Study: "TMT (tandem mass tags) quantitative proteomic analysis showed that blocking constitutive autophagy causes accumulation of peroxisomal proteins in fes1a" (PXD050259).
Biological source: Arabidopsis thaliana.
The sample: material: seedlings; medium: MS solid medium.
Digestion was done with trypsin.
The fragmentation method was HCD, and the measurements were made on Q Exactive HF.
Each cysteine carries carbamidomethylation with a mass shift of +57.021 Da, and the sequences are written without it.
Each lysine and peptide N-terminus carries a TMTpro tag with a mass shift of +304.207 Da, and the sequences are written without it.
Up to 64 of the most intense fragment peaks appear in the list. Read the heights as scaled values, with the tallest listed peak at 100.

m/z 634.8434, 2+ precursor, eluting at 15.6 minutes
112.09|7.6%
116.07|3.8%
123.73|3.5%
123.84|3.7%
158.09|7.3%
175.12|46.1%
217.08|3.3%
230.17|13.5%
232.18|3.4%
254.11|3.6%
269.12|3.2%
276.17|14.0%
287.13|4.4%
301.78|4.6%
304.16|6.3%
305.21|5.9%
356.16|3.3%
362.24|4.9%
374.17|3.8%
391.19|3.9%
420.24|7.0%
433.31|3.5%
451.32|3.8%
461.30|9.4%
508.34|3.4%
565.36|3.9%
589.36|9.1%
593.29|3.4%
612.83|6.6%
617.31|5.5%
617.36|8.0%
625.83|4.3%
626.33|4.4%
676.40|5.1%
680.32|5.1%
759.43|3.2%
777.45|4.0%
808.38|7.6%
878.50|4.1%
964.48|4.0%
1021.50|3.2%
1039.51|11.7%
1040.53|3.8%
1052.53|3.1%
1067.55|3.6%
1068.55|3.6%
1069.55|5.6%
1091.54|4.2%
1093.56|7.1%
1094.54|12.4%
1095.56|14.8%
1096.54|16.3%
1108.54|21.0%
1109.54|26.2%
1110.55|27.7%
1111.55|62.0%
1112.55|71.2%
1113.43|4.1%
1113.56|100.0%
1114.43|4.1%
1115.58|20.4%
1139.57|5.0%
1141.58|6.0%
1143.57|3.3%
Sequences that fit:
  GVQSTTSER (secure, 99%)
PTMs: only the fixed ones
Elemental formula: C45[13C]7H90N14[15N]2O20
Mass error: +2.3 ppm
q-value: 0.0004
Neutral mass: 1267.672 Da
Order not shown by the fragments: none
Assigned peaks:
112.09|7.6% (imm(R-NH3))
116.07|3.8% (unknown)
123.73|3.5% (unknown)
123.84|3.7% (unknown)
158.09|7.3% (y1-NH3)
175.12|46.1% (y1)
217.08|3.3% (unknown)
230.17|13.5% (unknown)
232.18|3.4% (unknown)
254.11|3.6% (unknown)
269.12|3.2% (unknown)
276.17|14.0% (unknown)
287.13|4.4% (y2-NH3)
301.78|4.6% (unknown)
304.16|6.3% (y2)
305.21|5.9% (cleaved tag)
356.16|3.3% (unknown)
362.24|4.9% (b1)
374.17|3.8% (y3-NH3)
391.19|3.9% (y3)
420.24|7.0% (unknown)
433.31|3.5% (a2)
451.32|3.8% (unknown)
461.30|9.4% (b2)
508.34|3.4% (unknown)
565.36|3.9% (unknown)
589.36|9.1% (b3)
593.29|3.4% (y5)
612.83|6.6% (unknown)
617.31|5.5% (unknown)
617.36|8.0% (unknown)
625.83|4.3% (p-H2O 2+)
626.33|4.4% (p-NH3 2+)
676.40|5.1% (b4)
680.32|5.1% (y6)
759.43|3.2% (b5-H2O)
777.45|4.0% (b5)
808.38|7.6% (y7)
878.50|4.1% (b6)
964.48|4.0% (unknown)
1021.50|3.2% (unknown)
1039.51|11.7% (unknown)
1040.53|3.8% (unknown)
1052.53|3.1% (unknown)
1067.55|3.6% (unknown)
1068.55|3.6% (unknown)
1069.55|5.6% (unknown)
1091.54|4.2% (unknown)
1093.56|7.1% (unknown)
1094.54|12.4% (unknown)
1095.56|14.8% (unknown)
1096.54|16.3% (unknown)
1108.54|21.0% (unknown)
1109.54|26.2% (unknown)
1110.55|27.7% (unknown)
1111.55|62.0% (unknown)
1112.55|71.2% (unknown)
1113.43|4.1% (unknown)
1113.56|100.0% (unknown)
1114.43|4.1% (unknown)
1115.58|20.4% (unknown)
1139.57|5.0% (unknown)
1141.58|6.0% (unknown)
1143.57|3.3% (unknown)